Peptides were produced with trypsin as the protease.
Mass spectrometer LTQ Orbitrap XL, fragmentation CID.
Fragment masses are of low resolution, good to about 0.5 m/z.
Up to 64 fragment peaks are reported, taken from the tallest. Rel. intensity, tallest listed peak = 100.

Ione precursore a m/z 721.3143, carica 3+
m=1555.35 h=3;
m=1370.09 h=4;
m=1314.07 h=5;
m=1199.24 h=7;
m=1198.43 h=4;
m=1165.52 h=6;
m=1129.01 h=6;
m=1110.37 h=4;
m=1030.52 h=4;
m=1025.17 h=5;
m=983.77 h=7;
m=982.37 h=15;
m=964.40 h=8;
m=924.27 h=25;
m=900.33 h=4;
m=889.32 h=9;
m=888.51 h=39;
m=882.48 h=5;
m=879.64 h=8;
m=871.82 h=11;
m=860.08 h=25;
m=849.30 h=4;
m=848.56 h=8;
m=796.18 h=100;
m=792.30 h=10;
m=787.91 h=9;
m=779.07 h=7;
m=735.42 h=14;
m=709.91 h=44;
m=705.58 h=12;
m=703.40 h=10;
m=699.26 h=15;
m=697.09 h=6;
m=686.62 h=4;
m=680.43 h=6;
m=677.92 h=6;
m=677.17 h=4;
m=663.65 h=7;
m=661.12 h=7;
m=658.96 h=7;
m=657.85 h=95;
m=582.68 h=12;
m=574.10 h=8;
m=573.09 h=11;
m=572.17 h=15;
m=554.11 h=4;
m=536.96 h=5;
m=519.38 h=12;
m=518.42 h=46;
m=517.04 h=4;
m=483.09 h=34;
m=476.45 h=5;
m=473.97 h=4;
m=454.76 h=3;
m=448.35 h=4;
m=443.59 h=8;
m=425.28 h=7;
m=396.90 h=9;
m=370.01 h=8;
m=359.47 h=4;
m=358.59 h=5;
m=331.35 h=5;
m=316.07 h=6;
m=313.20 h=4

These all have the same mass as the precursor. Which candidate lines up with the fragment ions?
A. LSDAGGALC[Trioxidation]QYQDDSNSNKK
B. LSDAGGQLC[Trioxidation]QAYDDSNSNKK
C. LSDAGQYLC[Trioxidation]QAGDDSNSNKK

C fits best. Compare the matched b and y ions: 16 for A, 10 for B and 21 for C.

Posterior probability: 90%
Ion assignments:
796.18 → y14^2+
657.85 → y12^2+
518.42 → y10^2+
888.51 → y16^2+
483.09 → y9^2+
924.27 → y17^2+
860.08 → y15^2+
982.37 → b9-17
572.17 → b6
735.42 → b7
705.58 → y13-18^2+ or y13-17^2+
582.68 → y11^2+
792.30 → y7
396.90 → y7^2+
848.56 → b8
964.40 → y9
316.07 → b3
1025.17 → y19^2+
1110.37 → b10-17
1198.43 → b11